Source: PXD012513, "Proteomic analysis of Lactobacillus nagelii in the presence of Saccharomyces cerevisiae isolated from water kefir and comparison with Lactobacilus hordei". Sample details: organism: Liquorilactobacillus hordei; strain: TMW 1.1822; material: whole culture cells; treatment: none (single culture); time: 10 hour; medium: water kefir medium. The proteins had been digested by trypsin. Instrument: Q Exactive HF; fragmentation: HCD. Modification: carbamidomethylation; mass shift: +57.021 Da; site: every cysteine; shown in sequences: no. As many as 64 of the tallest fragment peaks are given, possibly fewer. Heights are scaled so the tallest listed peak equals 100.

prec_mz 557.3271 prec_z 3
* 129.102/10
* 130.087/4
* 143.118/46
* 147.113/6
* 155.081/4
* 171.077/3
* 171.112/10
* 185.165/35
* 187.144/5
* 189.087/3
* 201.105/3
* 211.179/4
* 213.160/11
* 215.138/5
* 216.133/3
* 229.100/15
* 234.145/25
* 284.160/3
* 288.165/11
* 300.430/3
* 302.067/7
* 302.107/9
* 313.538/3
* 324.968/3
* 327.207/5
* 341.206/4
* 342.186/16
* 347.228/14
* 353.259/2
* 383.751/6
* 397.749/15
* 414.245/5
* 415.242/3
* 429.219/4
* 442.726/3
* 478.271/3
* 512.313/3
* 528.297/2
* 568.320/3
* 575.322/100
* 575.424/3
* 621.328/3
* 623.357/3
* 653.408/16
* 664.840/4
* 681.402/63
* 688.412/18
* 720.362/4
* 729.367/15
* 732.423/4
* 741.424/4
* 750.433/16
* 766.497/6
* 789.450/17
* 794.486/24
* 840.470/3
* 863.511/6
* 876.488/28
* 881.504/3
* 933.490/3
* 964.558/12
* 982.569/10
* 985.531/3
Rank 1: GISRPGLLSTLPMISK
Probability: 99%
Alternative assignments: nothing close
Modified residues: none; Error: -0.1 ppm; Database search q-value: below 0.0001; Order not shown by the fragments: G1-I2, S3-R4, P5-G6
Fragment ions:
129.102,y1-H2O
130.087,y1-NH3
143.118,a2
147.113,y1
155.081,internal PG
171.077,internal ST-H2O
171.112,b2
187.144,internal TL-CO
189.087,internal ST
201.105,internal PM-CO
215.138,internal TL
216.133,y2-H2O
229.100,internal PM
234.145,y2
288.165,y5(2+)
341.206,b7(2+)
342.186,internal LPM
347.228,y3
397.749,b8(2+)
414.245,b4
429.219,internal PMIS
478.271,y4
568.320,b6
575.322,y5
653.408,a7
681.402,b7
688.412,y6
741.424,y14-H2O(2+)
750.433,y14(2+)
766.497,a8
789.450,y7
794.486,b8
863.511,b9-H2O
876.488,y8
964.558,b10-H2O
982.569,b10